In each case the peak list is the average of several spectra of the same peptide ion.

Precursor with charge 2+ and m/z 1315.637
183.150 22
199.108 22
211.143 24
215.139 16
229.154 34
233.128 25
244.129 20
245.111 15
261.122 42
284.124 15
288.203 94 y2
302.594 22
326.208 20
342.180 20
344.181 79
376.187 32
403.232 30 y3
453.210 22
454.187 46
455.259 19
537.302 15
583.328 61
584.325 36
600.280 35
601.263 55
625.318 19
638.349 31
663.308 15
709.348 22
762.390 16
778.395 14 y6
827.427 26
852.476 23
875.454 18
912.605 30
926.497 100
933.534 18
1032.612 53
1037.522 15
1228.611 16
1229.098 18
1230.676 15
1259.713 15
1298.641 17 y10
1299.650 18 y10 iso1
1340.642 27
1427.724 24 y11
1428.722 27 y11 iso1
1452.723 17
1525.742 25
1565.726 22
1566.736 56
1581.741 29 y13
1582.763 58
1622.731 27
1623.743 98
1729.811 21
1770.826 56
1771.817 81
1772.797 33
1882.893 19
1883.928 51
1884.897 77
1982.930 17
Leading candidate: STGIAD[+43.9898]TVLFGPEPEFFLFDDIR - 0.90
Mods: carboxylation on D6; Molecular formula: C122H176N26O39; Share of listed intensity explained: 12%; Protein match: Glutamine synthetase (glnA, P0A9C5); Residues: 118-140; Stretches of unproven order: S1-F10, G11-P12, P14-F17, L18-D20, I22-R23

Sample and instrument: The biological source of the sample is Escherichia coli. Fragmented using HCD.